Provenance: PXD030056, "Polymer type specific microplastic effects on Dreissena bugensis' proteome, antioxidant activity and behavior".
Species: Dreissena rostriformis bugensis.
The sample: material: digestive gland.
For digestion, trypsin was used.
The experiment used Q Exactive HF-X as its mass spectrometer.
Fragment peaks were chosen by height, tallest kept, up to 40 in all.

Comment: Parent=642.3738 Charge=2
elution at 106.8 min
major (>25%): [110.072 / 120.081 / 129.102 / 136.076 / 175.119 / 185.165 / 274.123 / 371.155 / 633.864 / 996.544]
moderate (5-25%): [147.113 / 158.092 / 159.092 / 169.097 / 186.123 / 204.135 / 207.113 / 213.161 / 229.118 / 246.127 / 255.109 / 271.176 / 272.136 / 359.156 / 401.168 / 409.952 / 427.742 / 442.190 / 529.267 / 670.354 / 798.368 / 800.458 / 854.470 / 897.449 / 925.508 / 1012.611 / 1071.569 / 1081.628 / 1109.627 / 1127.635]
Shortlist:
* RDLVGELAAAIR, very strong, 99%
PTMs: none | Molecular formula: C55H98N18O17 | Calculated mass: 1282.7357 Da | Precursor mass error: -2.1 ppm | Matched intensity: 48% | Bond coverage: 8 of 11 | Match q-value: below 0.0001 | Precursor neutral mass: 1282.733 Da
What each peak is: 158.092 [y1-NH3] | 175.119 [y1] | 185.165 [internal LV-CO] | 213.161 [internal LV] | 229.118 [internal DL] | 255.109 [b2-NH3] | 271.176 [y2-NH3] | 272.136 [b2] | 427.742 [b8²⁺] | 633.864 [precursor-NH3²⁺] | 670.354 [b6] | 800.458 [y8] | 854.470 [b8] | 925.508 [b9] | 996.544 [b10] | 1012.611 [y10] | 1081.628 [a11] | 1109.627 [b11] | 1127.635 [y11]